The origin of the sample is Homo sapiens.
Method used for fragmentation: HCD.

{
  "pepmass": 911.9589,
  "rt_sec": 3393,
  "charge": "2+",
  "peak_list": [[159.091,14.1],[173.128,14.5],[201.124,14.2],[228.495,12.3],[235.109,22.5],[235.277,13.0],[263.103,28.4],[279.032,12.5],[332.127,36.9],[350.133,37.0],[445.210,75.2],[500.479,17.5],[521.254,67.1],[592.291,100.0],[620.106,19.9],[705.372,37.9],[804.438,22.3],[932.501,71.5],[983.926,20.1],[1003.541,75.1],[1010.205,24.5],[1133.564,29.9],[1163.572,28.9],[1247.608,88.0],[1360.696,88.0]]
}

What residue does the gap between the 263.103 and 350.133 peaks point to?
Spacing 87.030 -> serine (S), residue mass 87.032.

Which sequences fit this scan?
DFSILDEAQVLASQMR [0.99]

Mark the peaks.
y5 (592.291) | y11 (1247.608) | y12 (1360.696) | b4-18 (445.210) | y9 (1003.541) | y8 (932.501) | y4 (521.254) | y6 (705.372) | b3 (350.133) | b3-18 (332.127) | b2 (263.103) | a2 (235.109) | y7 (804.438) | int(SI-28) (173.128) | int(SI) (201.124)

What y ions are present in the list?
y4, y5, y6, y7, y8, y9, y11 and y12.

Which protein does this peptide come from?
VWFA and cache domain-containing protein 1 (CACHD1, Q5VU97), residues 38 to 53.

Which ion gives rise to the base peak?
m/z 592.291: y5, the last 5 residues (ASQMR), charge 1+.

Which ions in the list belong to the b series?
b2 and b3.